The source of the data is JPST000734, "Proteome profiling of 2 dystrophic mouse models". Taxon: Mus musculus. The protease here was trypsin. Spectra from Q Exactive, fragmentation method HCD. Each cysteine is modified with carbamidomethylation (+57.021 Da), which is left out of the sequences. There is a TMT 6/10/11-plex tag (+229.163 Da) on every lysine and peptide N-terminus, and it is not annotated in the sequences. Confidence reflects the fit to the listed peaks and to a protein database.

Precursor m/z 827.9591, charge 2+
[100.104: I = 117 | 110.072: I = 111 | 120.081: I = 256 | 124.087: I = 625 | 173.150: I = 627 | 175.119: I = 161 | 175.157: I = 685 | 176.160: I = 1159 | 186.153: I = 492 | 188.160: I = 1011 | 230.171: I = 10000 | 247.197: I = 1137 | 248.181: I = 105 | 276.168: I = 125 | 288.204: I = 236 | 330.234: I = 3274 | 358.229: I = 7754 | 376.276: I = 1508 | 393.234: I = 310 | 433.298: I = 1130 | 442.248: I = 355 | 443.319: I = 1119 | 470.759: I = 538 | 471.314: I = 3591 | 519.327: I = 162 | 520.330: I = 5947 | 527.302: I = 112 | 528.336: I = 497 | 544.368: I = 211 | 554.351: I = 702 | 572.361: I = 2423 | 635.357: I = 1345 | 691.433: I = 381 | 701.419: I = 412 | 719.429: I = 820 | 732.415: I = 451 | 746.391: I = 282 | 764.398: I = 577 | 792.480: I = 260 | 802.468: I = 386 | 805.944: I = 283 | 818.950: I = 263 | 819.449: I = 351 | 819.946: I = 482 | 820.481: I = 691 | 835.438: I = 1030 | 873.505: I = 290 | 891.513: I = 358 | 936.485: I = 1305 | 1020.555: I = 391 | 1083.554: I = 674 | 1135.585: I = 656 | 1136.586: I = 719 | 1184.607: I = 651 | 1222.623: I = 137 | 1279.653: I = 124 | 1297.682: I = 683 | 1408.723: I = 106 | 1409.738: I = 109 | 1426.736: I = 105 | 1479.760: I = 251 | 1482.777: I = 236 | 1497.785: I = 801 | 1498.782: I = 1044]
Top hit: QLTFTAEDSGK
Match confidence: high, 99%
Formula: C67[13C]8H121N15[15N]2O24
Calculated monoisotopic mass: 1653.8979 Da
Error: +3.4 ppm
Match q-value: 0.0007
From protein: Translin-associated protein X (Tsnax, Q9QZE7)
Protein's organism: Mus musculus
Order taken from the database: none
Fragment matches: imm(F) = 120.081, whole tag = 230.171, a1 = 330.234, b1 = 358.229, y1 = 376.276, y2 = 433.298, a2 = 443.319, b2 = 471.314, y3 = 520.330, a3 = 544.368, b3-H2O = 554.351, b3 = 572.361, y4 = 635.357, a4 = 691.433, b4-H2O = 701.419, b4 = 719.429, y5-H2O = 746.391, y5 = 764.398, a5 = 792.480, b5-H2O = 802.468, parent-H2O++ = 818.950, parent-NH3++ = 819.449, parent-NH3++ isotope = 819.946, b5 = 820.481, y6 = 835.438, b6-H2O = 873.505, b6 = 891.513, y7 = 936.485, b7 = 1020.555, y8 = 1083.554, b8 = 1135.585, b8 isotope = 1136.586, y9 = 1184.607, b9 = 1222.623, y10 = 1297.682